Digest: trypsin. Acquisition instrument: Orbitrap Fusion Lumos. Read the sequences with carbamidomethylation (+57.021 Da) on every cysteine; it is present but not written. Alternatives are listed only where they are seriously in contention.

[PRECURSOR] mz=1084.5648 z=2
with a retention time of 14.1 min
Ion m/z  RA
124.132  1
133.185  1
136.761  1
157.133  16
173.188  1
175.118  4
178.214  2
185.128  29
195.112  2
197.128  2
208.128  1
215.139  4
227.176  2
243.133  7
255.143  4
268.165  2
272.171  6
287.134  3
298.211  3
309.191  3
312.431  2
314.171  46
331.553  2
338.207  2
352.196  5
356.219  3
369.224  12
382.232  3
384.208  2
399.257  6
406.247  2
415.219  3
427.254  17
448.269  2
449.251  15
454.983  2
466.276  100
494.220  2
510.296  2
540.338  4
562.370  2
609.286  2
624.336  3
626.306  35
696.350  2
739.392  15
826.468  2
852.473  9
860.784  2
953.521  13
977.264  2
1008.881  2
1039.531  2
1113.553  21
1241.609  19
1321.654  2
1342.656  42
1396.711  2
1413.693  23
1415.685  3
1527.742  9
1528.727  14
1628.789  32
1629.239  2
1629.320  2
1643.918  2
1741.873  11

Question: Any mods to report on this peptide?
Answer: None to report.

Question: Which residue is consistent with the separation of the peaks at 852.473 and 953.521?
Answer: gap=101.048; residue=threonine (T); residue mass=101.048

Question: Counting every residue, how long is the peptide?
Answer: A total of 19 residues.

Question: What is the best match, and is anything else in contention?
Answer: ALEILTNATQCTLLCPPPR, probability 0.99

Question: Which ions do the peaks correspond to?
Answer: 157.13 a2, 175.12 y1, 185.13 b2, 195.11 int. PP, 197.13 int. LT-H2O, 215.14 int. LT, 227.18 int. IL, 243.13 int. LE, 255.14 y2-NH3, 272.17 y2, 287.13 int. TNA, 314.17 b3, 338.21 int. LEI-H2O, 352.20 y3-NH3, 356.22 int. LEI, 369.22 y3, 399.26 a4, 427.25 b4, 448.27 y4-H2O, 449.25 y4-NH3, 466.28 y4, 540.34 b5, 609.29 y5-NH3, 626.31 y5, 739.39 y6, 826.47 b8, 852.47 y7, 953.52 y8, 1113.55 y9, 1241.61 y10, 1342.66 y11, 1413.69 y12, 1527.74 y13, 1628.79 y14, 1741.87 y15

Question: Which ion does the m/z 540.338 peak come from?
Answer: The peak at m/z 540.338 is the ion b5, which here means the first 5 residues (ALEIL), charge 1+.

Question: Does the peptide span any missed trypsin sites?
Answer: Missed sites: 0.

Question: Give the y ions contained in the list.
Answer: y1, y2, y3, y4, y5, y6, y7, y8, y9, y10, y11, y12, y13, y14 and y15.

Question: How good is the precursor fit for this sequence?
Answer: The computed m/z is 1084.5637; the error is therefore +1.0 ppm.